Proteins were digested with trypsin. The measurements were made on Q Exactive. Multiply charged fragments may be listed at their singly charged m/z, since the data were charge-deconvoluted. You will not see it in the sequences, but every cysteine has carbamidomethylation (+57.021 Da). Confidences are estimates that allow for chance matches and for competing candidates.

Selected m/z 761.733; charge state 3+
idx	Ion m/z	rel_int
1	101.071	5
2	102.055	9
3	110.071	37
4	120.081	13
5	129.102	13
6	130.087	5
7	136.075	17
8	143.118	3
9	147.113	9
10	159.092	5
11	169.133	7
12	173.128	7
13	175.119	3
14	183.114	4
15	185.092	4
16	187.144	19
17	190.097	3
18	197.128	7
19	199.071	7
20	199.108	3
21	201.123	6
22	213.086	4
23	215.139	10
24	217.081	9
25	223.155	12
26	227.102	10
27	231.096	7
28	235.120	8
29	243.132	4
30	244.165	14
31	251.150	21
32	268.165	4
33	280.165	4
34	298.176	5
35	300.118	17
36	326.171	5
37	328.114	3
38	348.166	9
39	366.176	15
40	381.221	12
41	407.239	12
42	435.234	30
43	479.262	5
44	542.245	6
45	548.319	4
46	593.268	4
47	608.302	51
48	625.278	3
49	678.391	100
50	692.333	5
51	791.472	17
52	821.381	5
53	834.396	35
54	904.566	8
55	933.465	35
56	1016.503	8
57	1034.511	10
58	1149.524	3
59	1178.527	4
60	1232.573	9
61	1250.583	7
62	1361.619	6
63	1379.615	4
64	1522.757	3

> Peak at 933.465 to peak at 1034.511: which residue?
The gap amounts to 101.046; the matching residue is threonine (T) at residue mass 101.048.

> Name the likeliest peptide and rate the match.
1) HLDLEPEVTDTELIPSIHPK	0.99

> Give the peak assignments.
* 147.113 = y1
* 244.165 = y2
* 381.221 = y3
* 678.391 = y6
* 791.472 = y7
* 904.566 = y8
* 251.150 = b2
* 366.176 = b3
* 479.262 = b4
* 608.302 = b5
* 834.396 = b7
* 933.465 = b8
* 1034.511 = b9
* 1250.583 = b11
* 1379.615 = b12
* 129.102 = y1-H2O
* 130.087 = y1-NH3
* 348.166 = b3-H2O
* 1016.503 = b9-H2O
* 1232.573 = b11-H2O
* 1361.619 = b12-H2O
* 223.155 = a2
* 173.128 = int VT-CO
* 183.114 = int VT-H2O
* 185.092 = int PS
* 199.071 = int TD-H2O
* 199.108 = int EP-CO
* 201.123 = int VT
* 213.086 = int TE-H2O
* 215.139 = int LE-CO
* 217.081 = int TD
* 227.102 = int EP
* 231.096 = int TE
* 235.120 = int HP
* 243.132 = int LE
* 280.165 = int IPS-H2O
* 298.176 = int IPS
* 326.171 = int PEV
* 435.234 = int PSIH
* 542.245 = int PEVTD
* 102.055 = Imm-E
* 110.071 = Imm-H